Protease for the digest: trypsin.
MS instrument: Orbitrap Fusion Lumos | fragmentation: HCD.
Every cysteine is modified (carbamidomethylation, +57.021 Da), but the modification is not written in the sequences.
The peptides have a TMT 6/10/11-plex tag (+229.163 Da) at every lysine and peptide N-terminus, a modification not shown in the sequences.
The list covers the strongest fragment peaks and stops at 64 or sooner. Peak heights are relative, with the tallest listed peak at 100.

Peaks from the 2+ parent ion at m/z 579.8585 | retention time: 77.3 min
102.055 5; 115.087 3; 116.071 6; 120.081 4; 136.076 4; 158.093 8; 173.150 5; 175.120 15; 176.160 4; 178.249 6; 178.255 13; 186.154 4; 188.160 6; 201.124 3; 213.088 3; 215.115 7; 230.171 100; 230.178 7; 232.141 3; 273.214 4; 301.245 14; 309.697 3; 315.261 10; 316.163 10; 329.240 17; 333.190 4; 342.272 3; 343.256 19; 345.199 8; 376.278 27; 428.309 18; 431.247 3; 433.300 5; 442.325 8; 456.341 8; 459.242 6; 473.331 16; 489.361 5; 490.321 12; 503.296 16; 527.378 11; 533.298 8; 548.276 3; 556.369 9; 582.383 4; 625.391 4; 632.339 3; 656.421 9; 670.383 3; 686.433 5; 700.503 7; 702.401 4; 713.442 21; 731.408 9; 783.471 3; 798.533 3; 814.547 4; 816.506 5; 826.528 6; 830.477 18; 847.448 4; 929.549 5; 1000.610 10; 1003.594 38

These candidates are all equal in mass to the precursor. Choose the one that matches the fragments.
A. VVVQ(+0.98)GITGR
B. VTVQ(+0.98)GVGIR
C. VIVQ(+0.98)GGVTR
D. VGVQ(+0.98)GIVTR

A fits best. The counts of b and y ions that match are 13 for A, 3 for B, 4 for C and 3 for D.

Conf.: 99%
Fragment assignments: y1+ +R (175.12), y2+ +G (232.14), y3+ +T (333.19), y5+ +GI (503.30), y6+ +Q(+0.98) (632.34), y7+ +V (731.41), y8+ +V (830.48), b1+ +V (329.24), b2+ +V (428.31), b3+ +V (527.38), b4+ +Q(+0.98) (656.42), b5+ +G (713.44), b6+ +I (826.53), y1-NH3+ (158.09), y2-NH3+ (215.12), y3-NH3+ (316.16), a1+ (301.25), a6+ (798.53), intact tag (230.17)